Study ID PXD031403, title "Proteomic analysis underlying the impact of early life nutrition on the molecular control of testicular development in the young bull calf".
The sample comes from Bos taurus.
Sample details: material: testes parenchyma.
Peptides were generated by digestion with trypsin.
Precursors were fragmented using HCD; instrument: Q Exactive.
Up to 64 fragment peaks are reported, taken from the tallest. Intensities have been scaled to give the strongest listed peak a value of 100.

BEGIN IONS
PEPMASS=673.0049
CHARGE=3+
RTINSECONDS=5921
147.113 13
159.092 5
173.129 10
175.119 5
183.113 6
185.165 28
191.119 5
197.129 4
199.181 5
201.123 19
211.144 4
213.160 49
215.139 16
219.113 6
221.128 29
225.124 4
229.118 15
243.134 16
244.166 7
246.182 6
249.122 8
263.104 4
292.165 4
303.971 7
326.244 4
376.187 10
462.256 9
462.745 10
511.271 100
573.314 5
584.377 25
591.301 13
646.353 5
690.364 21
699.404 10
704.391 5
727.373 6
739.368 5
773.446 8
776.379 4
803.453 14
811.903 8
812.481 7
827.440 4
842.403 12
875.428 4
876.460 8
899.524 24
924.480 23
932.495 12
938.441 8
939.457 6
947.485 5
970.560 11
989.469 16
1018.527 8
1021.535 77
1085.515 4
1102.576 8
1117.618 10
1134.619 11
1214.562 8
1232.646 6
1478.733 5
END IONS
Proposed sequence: TFYKPDWFEIVESEVK - confident, 99%
Modifications: none | Chemical formula: C97H137N19O28 | Precursor error: +2.4 ppm | Intensity explained: 19% | Backbone bonds with an ion: 10 of 15 | Neutral mass: 2015.993 Da
Peak assignments: 147.113 is y1, 159.092 is imm W, 221.128 is a2, 246.182 is y2, 249.122 is b2, 462.256 is y4, 591.301 is y5, 690.364 is y6, 739.368 is y12^2, 803.453 is y7, 932.495 is y8, 938.441 is b7, 1085.515 is b8, 1214.562 is b9
Probable co-eluting peptide: IVIPPFLAYGEK, charge 2, m/z 673.89; its peaks: 213.160 is b2, 326.244 is b3, 924.480 is y8, 1021.535 is y9, 1134.619 is y10